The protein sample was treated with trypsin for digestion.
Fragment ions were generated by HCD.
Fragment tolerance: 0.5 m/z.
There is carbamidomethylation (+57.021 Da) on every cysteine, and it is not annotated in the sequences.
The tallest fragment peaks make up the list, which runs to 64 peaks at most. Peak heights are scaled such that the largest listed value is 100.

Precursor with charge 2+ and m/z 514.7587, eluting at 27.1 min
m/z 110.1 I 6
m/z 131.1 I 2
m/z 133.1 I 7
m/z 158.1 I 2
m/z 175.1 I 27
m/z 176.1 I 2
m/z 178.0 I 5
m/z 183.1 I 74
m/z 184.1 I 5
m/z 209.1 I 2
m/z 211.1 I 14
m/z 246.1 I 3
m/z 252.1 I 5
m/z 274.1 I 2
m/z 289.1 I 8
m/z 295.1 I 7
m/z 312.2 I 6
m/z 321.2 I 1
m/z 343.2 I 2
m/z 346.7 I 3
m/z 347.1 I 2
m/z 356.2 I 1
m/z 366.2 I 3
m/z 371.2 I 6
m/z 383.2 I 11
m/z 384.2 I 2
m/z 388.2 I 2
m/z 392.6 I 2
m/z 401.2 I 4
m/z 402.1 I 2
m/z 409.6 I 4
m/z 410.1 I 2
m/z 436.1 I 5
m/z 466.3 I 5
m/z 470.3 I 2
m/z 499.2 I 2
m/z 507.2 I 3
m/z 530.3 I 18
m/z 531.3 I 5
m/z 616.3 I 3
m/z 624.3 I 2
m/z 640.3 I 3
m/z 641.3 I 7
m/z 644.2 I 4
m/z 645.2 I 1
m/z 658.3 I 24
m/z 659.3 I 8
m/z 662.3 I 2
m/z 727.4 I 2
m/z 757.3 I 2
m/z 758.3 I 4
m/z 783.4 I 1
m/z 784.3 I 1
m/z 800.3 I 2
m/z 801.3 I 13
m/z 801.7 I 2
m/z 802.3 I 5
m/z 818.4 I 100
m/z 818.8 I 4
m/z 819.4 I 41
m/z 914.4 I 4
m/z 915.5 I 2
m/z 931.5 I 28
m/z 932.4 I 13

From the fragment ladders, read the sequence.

For the precursor at m/z 514.7587 in charge state 2+, the neutral mass is 1027.503 Da.

From a start of water plus a proton (19.018), the y ions read from the C-terminal end:
y1 175.1: +156.1 = R
y2 312.2: +137.1 = H
y3 383.2: +71.0 = A
y4 530.3: +147.1 = F
y5 658.3: +128.0 = K/Q
y6 818.4: +160.1 = C(+57.02)
y7 931.5: +113.1 = L/I
Spacing between the final y ion and MH+: 97.0 = P

From the N-terminus, the b series, with one proton (1.007) as its origin:
b2 211.1: +210.1 = a mass that would fit L/I + P
b3 371.2: +160.1 = C(+57.02)
b4 499.2: +128.0 = K/Q

Record: peptide PICQFAHR, matched; mass 1027.502 Da, calculated. Telling L from I or K from Q takes more than these masses.

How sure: very high
Peak annotations:
175.1	y1
312.2	y2
383.2	y3
530.3	y4
658.3	y5
818.4	y6
931.5	y7
466.3	y7²⁺
211.1	b2
371.2	b3
499.2	b4
158.1	y1-NH3
295.1	y2-NH3
366.2	y3-NH3
640.3	y5-H2O
641.3	y5-NH3
800.3	y6-H2O
801.3	y6-NH3
914.4	y7-NH3
183.1	a2
343.2	a3
110.1	H immonium
384.2	y3 13C
531.3	y4 13C
659.3	y5 13C
915.5	y7-NH3 13C
932.4	y7 13C